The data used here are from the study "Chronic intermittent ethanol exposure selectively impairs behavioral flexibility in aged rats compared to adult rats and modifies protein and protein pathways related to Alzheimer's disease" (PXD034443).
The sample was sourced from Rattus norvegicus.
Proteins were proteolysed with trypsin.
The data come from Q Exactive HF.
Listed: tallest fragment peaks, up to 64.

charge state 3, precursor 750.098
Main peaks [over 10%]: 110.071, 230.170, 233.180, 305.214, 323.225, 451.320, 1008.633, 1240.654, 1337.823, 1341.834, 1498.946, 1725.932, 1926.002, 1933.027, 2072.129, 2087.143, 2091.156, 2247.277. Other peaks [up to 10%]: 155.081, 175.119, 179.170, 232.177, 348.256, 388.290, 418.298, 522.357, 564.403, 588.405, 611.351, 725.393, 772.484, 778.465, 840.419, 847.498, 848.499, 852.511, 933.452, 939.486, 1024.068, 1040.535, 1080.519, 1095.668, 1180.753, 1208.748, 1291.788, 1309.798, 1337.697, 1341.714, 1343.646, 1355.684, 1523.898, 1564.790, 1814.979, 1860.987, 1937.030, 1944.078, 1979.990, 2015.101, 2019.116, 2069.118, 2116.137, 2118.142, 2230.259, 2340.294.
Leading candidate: [+304.2071]-GK[+304.2071]VN[+0.9840]SITVDNC[+57.0215]K[+304.2071] (0.99)
Modifications: a TMTpro tag on the N-terminus, a TMTpro tag on K2, deamidation on N4, carbamidomethylation on C11 and a TMTpro tag on K12 | Formula: C78[13C]21H169N19[15N]6O30S | Calculated mass: 2247.2715 Da | Explained intensity: 18% | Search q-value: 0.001 | Protein: Adenylyl cyclase-associated protein 2 (Cap2, P52481) | Protein positions: 368-379 | Species: Rattus norvegicus | Observed mass: 2247.272 Da
Assigned peaks: 305.214 whole tag, 451.320 y1+, 611.351 y2+, 725.393 y3+, 840.419 y4+, 939.486 y5+, 1008.633 b4+, 1040.535 y6+, 1095.668 b5+, 1180.753 a6+, 1208.748 b6+, 1240.654 y8+, 1291.788 b7-H2O+, 1309.798 b7+, 1355.684 y9+, 1523.898 b9+